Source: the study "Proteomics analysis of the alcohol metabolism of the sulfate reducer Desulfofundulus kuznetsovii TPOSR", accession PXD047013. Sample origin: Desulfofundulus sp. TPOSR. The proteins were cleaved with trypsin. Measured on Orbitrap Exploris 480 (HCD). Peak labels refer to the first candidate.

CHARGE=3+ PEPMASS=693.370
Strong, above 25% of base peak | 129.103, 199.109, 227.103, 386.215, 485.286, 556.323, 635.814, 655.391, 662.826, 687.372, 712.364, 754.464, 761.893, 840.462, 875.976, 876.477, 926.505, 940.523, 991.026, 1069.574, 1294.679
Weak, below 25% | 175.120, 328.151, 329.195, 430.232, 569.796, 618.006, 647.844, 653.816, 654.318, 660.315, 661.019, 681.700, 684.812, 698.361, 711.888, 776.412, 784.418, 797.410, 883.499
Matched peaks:
  926.51 y18 2+
  655.39 y7
  556.32 y6
  712.36 b13 2+
  199.11 a2
  227.10 b2
  386.22 y4
  1294.68 y13
  940.52 y10
  485.29 y5
  662.83 b12 2+
  754.46 y8
  687.37 precursor-H2O 3+
  761.89 b14 2+
  840.46 y16 2+
  876.48 y17 2+ 13C
  1069.57 y11
  991.03 y19 2+
  875.98 y17 2+
  647.84 y13 2+
  328.15 b3
  797.41 b15 2+
  569.80 b10 2+
  618.01 y18 3+
  776.41 y15 2+
  784.42 b7
  883.50 y9
  711.89 y14 2+
  175.12 y1
  430.23 internal ETAK
  654.32 b12-NH3 2+
  329.20 y3
  653.82 b12-H2O 2+
  661.02 y19 3+
Candidate sequences:
  PETAKEKPQEGEVVAVGPGR: 99%
Modified residues: none
Calculated mass: 2077.0804 Da
Explained intensity: 89%
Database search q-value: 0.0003
Neutral mass: 2077.088 Da
Peptide ends: one end was not made by the enzyme